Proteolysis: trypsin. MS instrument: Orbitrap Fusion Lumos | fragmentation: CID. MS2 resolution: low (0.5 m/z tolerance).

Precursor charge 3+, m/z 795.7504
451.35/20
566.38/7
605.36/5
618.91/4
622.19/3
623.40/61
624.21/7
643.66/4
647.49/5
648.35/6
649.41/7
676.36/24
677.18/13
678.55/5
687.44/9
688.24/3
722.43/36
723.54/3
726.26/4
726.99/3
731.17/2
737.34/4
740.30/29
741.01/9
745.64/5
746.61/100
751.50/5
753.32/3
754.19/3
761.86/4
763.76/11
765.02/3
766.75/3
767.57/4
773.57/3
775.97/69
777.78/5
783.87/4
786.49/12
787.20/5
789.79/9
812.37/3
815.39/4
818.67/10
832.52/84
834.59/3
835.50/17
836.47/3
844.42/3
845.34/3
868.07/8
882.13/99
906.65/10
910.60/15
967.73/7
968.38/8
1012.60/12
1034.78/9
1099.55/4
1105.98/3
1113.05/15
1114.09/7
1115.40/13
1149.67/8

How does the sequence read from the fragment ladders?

The precursor, m/z 795.7504 with charge state 3+, has neutral mass 2384.229 Da.

y-ion series, C-terminus onward, starting at 19.018 (water plus a proton):
y1 451.35: +432.33 = K(+304.21)
y2 566.38: +115.03 = D
y3 623.40: +57.02 = G
y4 722.43: +99.03 = V
y5 835.50: +113.07 = L/I
y6 906.65: +71.15 = A
y7 1034.78: +128.13 = Q
y8 1149.67: +114.89 = D
Delta mass, final y ion to intact peptide (MH+): 1235.57 = an unread stretch

Here is the b series, read from the N-terminus and starting from a proton (1.007):
b? 649.41: +648.40 = an unread stretch
b? 812.37: +162.96 = Y
b? 1012.60: +200.23 = a gap that could be A + E, or L/I + S, or T + V
b? 1099.55: +86.95 = S

Between the cleavages of b 1099.55 and y 1149.67, by the precursor mass: 137.02 = H

The steps fix (648.40 Da)Y(200.23 Da)SHDQALVGDK(+304.21), where a mass stands for residues that they leave open. Any L could be I.

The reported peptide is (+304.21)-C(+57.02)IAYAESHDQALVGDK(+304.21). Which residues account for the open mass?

(+304.21)-C(+57.02)IA weighs 648.359, for the gap of 648.40.
AE weighs 200.080, for the gap of 200.23.
The whole peptide comes to 2384.229 Da, against 2384.229 measured.

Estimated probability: 99%
Explained peaks:
451.35: y1
566.38: y2
605.36: y3-H2O
618.91: b8++
623.40: y3
624.21: y3 13C
649.41: b3
676.36: b9++
687.44: y10++
722.43: y4
723.54: y4 13C
740.30: b10++
775.97: b11++
789.79: parent-H2O+++
812.37: b4
832.52: b12++
835.50: y5
836.47: y5 13C
882.13: b13++
906.65: y6
910.60: b14++
1012.60: b6
1034.78: y7
1099.55: b7
1149.67: y8